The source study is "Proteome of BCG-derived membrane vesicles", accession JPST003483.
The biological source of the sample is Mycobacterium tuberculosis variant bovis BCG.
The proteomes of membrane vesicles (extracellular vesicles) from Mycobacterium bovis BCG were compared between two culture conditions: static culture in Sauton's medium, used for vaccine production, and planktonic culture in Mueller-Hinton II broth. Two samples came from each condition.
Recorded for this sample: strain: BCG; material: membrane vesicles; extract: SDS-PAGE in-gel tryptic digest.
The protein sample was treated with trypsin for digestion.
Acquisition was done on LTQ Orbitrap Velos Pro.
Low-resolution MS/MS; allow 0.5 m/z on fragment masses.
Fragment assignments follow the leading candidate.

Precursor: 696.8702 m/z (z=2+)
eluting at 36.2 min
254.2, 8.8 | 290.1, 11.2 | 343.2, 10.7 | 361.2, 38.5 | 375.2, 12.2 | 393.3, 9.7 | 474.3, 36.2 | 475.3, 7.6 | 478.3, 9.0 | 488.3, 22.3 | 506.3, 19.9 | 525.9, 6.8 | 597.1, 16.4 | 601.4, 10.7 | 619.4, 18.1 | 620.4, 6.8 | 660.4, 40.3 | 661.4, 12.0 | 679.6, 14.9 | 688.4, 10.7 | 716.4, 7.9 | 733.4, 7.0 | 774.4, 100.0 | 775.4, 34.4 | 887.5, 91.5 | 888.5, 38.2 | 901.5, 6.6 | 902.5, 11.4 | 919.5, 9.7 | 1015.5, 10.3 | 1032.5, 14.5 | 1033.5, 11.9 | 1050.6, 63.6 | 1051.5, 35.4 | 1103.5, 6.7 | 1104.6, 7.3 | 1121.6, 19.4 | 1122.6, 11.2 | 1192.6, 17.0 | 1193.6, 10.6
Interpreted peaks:
290.1: y(2)+
361.2: y(3)+
474.3: y(4)+
660.4: y(5)+
774.4: y(6)+
887.5: y(7)+
1050.6: y(8)+
525.9: y(8)++
1121.6: y(9)+
1192.6: y(10)+
597.1: y(10)++
343.2: b(4)+
506.3: b(5)+
619.4: b(6)+
733.4: b(7)+
919.5: b(8)+
1032.5: b(9)+
1104.6: y(9)-NH3+
254.2: b(3)-H2O+
488.3: b(5)-H2O+
601.4: b(6)-H2O+
716.4: b(7)-NH3+
901.5: b(8)-H2O+
902.5: b(8)-NH3+
1015.5: b(9)-NH3+
478.3: a(5)+
475.3: y(4)+ iso1
620.4: b(6)+ iso1
661.4: y(5)+ iso1
775.4: y(6)+ iso1
888.5: y(7)+ iso1
1051.5: y(8)+ iso1
1122.6: y(9)+ iso1
1193.6: y(10)+ iso1
Best hit: ISAAYLNWLADR, 99%
Modified residues: none; Formula: C64H97N17O18; Theoretical neutral mass: 1391.7197 Da; Intensity explained: 92%; Bond coverage: 9 of 11; Source protein: Trehalose monomycolate exporter MmpL3 (mmpL3, P9WJV5); Position in protein: 359-370; Species: Mycobacterium tuberculosis; Measured neutral mass: 1391.726 Da; Stretches of unproven order: I1-S2, D11-R12